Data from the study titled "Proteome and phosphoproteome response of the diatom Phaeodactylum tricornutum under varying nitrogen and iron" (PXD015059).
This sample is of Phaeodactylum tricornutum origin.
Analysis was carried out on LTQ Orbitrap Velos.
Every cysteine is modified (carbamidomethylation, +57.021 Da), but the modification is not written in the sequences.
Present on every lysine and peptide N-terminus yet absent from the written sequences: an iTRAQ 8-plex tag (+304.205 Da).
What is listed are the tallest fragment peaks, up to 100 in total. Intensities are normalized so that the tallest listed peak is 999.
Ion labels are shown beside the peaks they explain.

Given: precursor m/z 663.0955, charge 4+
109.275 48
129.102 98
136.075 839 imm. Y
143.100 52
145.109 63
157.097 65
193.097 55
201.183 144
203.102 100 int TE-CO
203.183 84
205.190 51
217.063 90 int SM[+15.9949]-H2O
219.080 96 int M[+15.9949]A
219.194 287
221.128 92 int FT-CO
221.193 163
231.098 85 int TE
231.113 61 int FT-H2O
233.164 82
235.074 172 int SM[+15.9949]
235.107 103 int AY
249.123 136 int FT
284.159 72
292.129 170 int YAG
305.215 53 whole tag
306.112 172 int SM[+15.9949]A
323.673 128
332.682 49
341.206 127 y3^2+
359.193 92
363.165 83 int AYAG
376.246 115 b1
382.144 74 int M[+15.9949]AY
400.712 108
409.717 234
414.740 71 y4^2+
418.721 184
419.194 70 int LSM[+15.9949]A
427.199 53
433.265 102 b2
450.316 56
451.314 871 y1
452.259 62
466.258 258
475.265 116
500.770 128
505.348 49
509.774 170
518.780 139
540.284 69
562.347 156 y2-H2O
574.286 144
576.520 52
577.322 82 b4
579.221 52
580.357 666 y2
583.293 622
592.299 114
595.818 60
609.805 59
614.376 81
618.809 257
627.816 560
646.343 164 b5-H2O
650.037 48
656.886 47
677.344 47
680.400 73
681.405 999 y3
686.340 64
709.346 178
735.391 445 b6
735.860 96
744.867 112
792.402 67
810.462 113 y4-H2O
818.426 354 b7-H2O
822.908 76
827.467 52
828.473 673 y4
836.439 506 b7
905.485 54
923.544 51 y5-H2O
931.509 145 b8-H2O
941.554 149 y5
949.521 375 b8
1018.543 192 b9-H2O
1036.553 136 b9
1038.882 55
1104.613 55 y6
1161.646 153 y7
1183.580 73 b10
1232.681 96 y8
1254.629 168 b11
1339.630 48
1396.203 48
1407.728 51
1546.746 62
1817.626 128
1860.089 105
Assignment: AGSGSATLSM[+15.9949]AYAGYLFTEK
Estimated probability: 0.99
Mods: oxidation on M10 | Chemical formula: C104[13C]14H185N27[15N]2O37S | Calculated monoisotopic mass: 2648.3617 Da | Intensity explained: 59% | Precursor neutral mass: 2648.353 Da | Residues the ladder does not order: S3-G4, S5-A6